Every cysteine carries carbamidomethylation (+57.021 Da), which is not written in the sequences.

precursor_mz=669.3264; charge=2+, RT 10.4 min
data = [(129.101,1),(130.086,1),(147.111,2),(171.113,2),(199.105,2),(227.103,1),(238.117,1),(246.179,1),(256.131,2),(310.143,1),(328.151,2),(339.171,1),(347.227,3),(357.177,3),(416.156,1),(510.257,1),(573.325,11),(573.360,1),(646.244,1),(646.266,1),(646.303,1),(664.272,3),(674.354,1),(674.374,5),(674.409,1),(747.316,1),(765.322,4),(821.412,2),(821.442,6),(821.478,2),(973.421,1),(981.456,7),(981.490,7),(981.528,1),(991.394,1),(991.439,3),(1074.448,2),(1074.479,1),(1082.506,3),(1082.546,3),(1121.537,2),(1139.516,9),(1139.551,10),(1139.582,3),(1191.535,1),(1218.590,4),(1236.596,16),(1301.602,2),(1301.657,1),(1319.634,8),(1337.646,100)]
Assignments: [(147.111, "y(1)"), (246.179, "y(2)"), (347.227, "y(3)"), (573.325, "y(5)"), (674.374, "y(6)"), (821.442, "y(7)"), (981.456, "y(8)"), (1082.506, "y(9)"), (1139.551, "y(10)"), (1236.596, "y(11)"), (199.105, "b(2)"), (256.131, "b(3)"), (357.177, "b(4)"), (664.272, "b(6)"), (765.322, "b(7)"), (1191.535, "b(11)"), (129.101, "y(1)-H2O"), (130.086, "y(1)-NH3"), (1121.537, "y(10)-H2O"), (1218.590, "y(11)-H2O"), (238.117, "b(3)-H2O"), (339.171, "b(4)-H2O"), (646.266, "b(6)-H2O"), (747.316, "b(7)-H2O"), (973.421, "b(9)-H2O"), (1074.448, "b(10)-H2O"), (171.113, "a(2)"), (1337.646, "precursor"), (328.151, "int. TPE"), (416.156, "int. PGTC")]
Proposed sequence: TPGTCFTPETVK - 99%
Elemental formula: C58H92N14O20S
Calculated monoisotopic mass: 1336.6333 Da
Mass error: +3.7 ppm
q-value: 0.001
Stretches of unproven order: P8-E9

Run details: The sample was sourced from Pseudomonas syringae. Digested with trypsin. The measurements were made on TripleTOF 5600.